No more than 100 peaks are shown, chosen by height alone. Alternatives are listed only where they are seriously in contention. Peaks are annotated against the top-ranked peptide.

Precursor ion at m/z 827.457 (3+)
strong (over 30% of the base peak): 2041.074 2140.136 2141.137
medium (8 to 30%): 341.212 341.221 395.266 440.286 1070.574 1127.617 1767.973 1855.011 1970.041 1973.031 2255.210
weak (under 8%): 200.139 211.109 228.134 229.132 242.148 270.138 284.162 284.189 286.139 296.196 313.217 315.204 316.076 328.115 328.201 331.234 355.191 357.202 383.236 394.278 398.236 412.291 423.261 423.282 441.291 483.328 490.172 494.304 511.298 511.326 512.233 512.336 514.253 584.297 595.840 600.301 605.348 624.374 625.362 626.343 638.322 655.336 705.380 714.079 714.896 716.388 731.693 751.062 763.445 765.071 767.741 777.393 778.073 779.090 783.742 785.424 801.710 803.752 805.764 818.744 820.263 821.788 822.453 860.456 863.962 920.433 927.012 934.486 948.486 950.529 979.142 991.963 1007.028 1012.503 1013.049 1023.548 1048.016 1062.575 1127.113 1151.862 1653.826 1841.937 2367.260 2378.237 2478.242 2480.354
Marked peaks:
2041.074,y(18)
2140.136,y(19)
2141.137,y(19) M+1
1970.041,b(18)
1070.574,y(19)++
1767.973,y(15)
341.221,b(3)
1855.011,y(16)
440.286,b(4)
2480.354,prec
228.134,b(2)
412.291,a(4)
2367.260,y(21)
626.343,b(6)
441.291,b(4) M+1
211.109,b(2)-NH3
1127.113,y(20)++
423.261,b(4)-NH3
398.236,int(NLVA)
286.139,int(VAD)
383.236,y(3)
511.326,b(5)
313.217,a(3)
483.328,a(5)
200.139,a(2)
494.304,b(5)-NH3
511.298,y(4)
624.374,y(5)
714.896,y(12)++
821.788,prec-NH3+++
860.456,b(16)++
242.148,int(IQ)
Best candidate: LNLVADSPELLEAKPEHIQVHK
Estimated confidence: 99%
Other candidates: n/a
Mods: none
Monoisotopic mass: 2479.3435 Da
Cleavages seen: 12 of 21
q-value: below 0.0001
Stretches of unproven order: P8-L10, L11-E16, V20-K22

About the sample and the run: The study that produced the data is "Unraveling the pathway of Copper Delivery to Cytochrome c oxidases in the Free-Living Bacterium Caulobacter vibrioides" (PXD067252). This one is from Caulobacter vibrioides NA1000. Sample conditions: strain: NA1000; material: whole cells. Enzymatic digestion was performed using trypsin. The instrument was timsTOF Pro.